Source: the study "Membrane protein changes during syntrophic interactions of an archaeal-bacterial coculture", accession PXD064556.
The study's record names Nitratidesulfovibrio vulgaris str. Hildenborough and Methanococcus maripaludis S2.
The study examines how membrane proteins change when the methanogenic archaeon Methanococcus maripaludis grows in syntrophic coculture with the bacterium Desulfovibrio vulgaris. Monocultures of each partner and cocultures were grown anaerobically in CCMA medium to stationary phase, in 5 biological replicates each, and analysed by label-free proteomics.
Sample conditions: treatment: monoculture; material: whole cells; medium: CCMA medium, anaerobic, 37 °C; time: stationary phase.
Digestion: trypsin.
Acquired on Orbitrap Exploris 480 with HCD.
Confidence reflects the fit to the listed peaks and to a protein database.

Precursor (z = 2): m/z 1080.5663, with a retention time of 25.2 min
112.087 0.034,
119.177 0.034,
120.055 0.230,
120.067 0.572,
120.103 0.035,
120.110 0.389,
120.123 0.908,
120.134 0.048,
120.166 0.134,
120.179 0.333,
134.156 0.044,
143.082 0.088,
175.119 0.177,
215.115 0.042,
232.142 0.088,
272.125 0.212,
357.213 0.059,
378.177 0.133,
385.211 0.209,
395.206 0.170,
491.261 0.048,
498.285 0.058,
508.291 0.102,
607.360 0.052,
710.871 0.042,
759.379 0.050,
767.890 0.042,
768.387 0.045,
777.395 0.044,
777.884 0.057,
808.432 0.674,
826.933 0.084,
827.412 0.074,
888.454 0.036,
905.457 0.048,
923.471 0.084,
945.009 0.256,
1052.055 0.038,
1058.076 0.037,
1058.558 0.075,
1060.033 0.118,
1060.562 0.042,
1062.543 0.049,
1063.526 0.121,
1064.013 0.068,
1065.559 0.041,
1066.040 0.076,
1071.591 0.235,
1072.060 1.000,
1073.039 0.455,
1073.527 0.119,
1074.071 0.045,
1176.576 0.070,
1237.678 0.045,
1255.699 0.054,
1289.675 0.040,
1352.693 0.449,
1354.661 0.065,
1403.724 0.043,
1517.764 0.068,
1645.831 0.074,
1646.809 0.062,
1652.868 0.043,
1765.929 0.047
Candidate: AAEIIQNNLNRDSNVIYGR
Confidence in the match: 99%
Chemical formula: C91H150N30O31
Precursor error: +4.5 ppm
Bond coverage: 13 of 18
Protein's organism: Methanococcus maripaludis
Order not shown by the fragments: N8-R11, S13-N14
Peak assignments: 1072.060 precursor-NH3^2+, 808.432 y7, 1352.693 b12, 945.009 y16^2+, 272.125 b3, 385.211 b4, 175.119 y1, 395.206 y3, 378.177 y3-NH3, 508.291 y4, 232.142 y2, 143.082 b2, 826.933 b15^2+, 923.471 y8, 1645.831 y14-NH3, 1176.576 y10-NH3, 1517.764 y13-NH3, 357.213 a4, 498.285 b5, 607.360 y5, 759.379 y13-NH3^2+, 1062.543 y9-NH3, 905.457 y8-H2O, 491.261 y4-NH3, 1765.929 b16, 1237.678 b11, 768.387 b14-H2O^2+, 777.395 b14^2+, 1652.868 b15, 1403.724 y12-NH3, 710.871 y12^2+, 215.115 y2-NH3, 767.890 y13^2+, 1289.675 y11-NH3, 888.454 y15^2+, 112.087 imm(R-NH3)